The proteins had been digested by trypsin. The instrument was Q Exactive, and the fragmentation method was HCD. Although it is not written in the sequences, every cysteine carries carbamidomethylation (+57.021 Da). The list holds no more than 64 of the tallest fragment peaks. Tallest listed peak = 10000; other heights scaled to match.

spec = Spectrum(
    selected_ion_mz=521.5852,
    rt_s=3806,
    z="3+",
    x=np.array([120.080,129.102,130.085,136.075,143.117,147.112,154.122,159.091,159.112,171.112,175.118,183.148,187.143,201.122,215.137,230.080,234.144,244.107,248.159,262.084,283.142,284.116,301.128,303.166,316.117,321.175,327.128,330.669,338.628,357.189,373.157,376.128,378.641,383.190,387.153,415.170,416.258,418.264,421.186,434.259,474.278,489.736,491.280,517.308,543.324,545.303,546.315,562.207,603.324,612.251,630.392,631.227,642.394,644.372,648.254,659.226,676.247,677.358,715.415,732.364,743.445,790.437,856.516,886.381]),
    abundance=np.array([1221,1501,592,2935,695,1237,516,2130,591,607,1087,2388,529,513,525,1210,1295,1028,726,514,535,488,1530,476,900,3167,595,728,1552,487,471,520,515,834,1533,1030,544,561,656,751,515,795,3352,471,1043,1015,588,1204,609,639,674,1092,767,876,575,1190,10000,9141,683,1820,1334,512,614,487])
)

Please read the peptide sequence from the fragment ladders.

Precursor neutral mass is 1561.734 Da (m/z 521.5852, charge state 3+).

y ladder, starting at 19.018 for water plus a proton, read from the C-terminus:
y1 147.112: +128.094 = K
y2 234.144: +87.032 = S
y3 321.175: +87.031 = S
y4 434.259: +113.084 = L/I
y5 491.280: +57.021 = G
y6 677.358: +186.078 = W
y7 790.437: +113.079 = L/I
From the end of the y ladder to the whole peptide (MH+): 772.30 = a stretch that the mass alone does not identify

b ions read from the N-terminal end; the starting point is a proton (1.007):
b2 301.128: +300.121 = a gap that could be H + Y, or N + W
b3 415.170: +114.042 = N
b4 562.207: +147.037 = M(+15.99)
b5 676.247: +114.040 = N
b7 886.381: +210.134 = a gap that could be L/I + P

Given the precursor mass, the b ion at 676.247 and the y ion at 790.437 break bonds that are 97.06 apart: P

Sequence with mass gaps: [300.121 Da]NM(ox)NPLWGLSSK. Any L could be I.

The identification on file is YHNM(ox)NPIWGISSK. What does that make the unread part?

YH accounts for the 300.121 gap (calc. 300.122).
The peptide's calculated mass is 1561.735 Da.

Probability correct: 99%
Identified fragments: y1-H2O at 129.102, y1-NH3 at 130.085, Imm-Y at 136.075, int(GI-CO) at 143.117, y1 at 147.112, Imm-W at 159.091, int(GI) at 171.112, int(IS) at 201.122, y2 at 234.144, int(WG) at 244.107, int(NM(ox)) at 262.084, b2 at 301.128, y3-H2O at 303.166, y3 at 321.175, y6-NH3²⁺ at 330.669, b5²⁺ at 338.628, int(IWG) at 357.189, int(NM(ox)N) at 376.128, b6-NH3²⁺ at 378.641, b6²⁺ at 387.153, b3 at 415.170, y4 at 434.259, y5 at 491.280, b4 at 562.207, b5-CH4SO at 612.251, a5 at 648.254, b5-NH3 at 659.226, b5 at 676.247, y6 at 677.358, y7 at 790.437, b7 at 886.381